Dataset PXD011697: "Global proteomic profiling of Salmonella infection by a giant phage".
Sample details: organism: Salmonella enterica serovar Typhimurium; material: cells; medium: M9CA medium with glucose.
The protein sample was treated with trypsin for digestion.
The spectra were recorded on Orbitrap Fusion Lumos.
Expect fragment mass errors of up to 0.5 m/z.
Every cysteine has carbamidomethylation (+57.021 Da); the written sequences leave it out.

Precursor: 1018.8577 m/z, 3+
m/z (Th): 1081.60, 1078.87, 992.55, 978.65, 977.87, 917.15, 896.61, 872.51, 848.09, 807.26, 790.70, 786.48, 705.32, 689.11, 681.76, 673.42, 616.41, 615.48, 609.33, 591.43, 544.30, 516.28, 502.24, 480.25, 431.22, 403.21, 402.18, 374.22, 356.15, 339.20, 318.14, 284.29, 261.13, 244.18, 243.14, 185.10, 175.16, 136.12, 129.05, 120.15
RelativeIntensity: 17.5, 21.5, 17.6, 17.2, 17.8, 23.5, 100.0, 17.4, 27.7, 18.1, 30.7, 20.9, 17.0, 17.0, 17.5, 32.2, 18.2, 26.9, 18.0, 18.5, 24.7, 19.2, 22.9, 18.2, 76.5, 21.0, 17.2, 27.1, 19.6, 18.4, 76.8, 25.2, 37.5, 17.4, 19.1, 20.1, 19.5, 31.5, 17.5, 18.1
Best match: GLM[Oxidation]LIEILSNYPN[Deamidated]GCPLAHLSELAGLNK
Est. probability: 95%
Alternative assignments: none close
Modified residues: oxidation on M3 and deamidation on N13
Chemical formula: C135H220N34O42S2
Calculated mass: 3053.5566 Da
Explained intensity: 66%
Order not shown by the fragments: G1-M3, S9-N10, G14-A18, H19-E22, A24-G25, N27-K28
Fragment annotation: 129.05 = y1-18 | 136.12 = imm. Y | 243.14 = y2-18 | 261.13 = y2 | 318.14 = b3 | 356.15 = y3-18 | 374.22 = y3 | 403.21 = a4 | 431.22 = y4 or b4 | 502.24 = y5 | 516.28 = a5 | 544.30 = b5 | 615.48 = y6 | 673.42 = b6 | 786.48 = b7 | 790.70 = y15^2+ | 848.09 = y16^2+ | 896.61 = y17^2+ | 977.87 = y18^2+ | 1078.87 = y20^2+ | 1081.60 = y10